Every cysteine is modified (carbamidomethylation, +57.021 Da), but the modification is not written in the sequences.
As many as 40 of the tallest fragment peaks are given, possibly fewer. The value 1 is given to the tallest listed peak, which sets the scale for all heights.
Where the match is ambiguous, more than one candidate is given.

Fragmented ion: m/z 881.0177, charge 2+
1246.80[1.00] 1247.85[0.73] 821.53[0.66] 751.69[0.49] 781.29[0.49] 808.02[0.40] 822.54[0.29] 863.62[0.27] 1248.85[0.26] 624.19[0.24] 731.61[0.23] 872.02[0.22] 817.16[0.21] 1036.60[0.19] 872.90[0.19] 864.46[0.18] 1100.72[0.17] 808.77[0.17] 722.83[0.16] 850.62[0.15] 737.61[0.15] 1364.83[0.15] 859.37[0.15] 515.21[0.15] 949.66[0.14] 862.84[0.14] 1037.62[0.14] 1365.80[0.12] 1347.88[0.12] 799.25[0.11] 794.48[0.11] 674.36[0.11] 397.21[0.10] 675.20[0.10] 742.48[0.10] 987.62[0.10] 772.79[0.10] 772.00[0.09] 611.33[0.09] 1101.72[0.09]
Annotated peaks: 397.21 -> b4-NH3 or y3, 515.21 -> b5, 611.33 -> y5, 624.19 -> y11^2+, 731.61 -> y13^2+, 751.69 -> b14^2+, 772.00 -> y14-H2O^2+, 781.29 -> y14^2+, 794.48 -> b8-H2O, 808.02 -> b15^2+, 821.53 -> y7, 822.54 -> y7 iso1, 872.02 -> prec-H2O^2+, 949.66 -> y8, 1036.60 -> y9, 1037.62 -> b10, 1246.80 -> y11, 1247.85 -> y11 iso1, 1347.88 -> y12, 1364.83 -> b13, 1365.80 -> b13 iso1
Rank 1: AEVNTPLSKPITLHIK
Reliability: 99%
Calculated mass: 1760.0196 Da
Explained intensity: 68%
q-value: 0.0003
Measured neutral mass: 1760.021 Da

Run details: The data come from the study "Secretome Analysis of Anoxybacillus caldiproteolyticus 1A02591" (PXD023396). Sample species: Thermaerobacillus caldiproteolyticus. Protease: trypsin. Fragment spectra were generated by CID and measured on LTQ Orbitrap Elite. Fragment masses are of low resolution, good to about 0.5 m/z.